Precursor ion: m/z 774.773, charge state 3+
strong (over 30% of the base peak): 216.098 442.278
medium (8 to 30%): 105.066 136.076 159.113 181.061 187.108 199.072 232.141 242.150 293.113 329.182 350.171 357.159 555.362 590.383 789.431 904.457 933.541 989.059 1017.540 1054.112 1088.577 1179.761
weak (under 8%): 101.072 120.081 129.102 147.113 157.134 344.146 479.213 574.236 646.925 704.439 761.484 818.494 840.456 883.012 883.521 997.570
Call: SQLQTEDIDIPLTQIRPVKK (confidence 0.90)
Mods: none; Molecular formula: C102H176N28O33; Monoisotopic mass: 2321.2955 Da; Explained intensity: 49%; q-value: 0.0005; Protein match: F-ATPase gamma subunit (Mp_5g19870, A0AAF6BK76); Peptide ends: one end was not made by the enzyme; Residues whose order the peaks leave open: S1-Q2, D7-I8, P11-K19
What each peak is:
ion	m/z
b2+	216.10
y10+	1179.76
b3+	329.18
y16++	933.54
y10++	590.38
int(QL)	242.15
b2-NH3+	199.07
y17-NH3++	989.06
y18++	1054.11
y11++	646.93
y15++ iso1	883.52
y14++	818.49
y17++	997.57
y15++	883.01
y12++	704.44
y1+	147.11
int(DID)	344.15
y1-H2O+	129.10
Imm-Q	101.07

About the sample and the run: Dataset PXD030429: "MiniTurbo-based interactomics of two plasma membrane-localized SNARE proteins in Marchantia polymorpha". The sample was obtained from Marchantia polymorpha. Digestion of the proteins employed trypsin. Data were collected with HCD fragmentation on Q Exactive.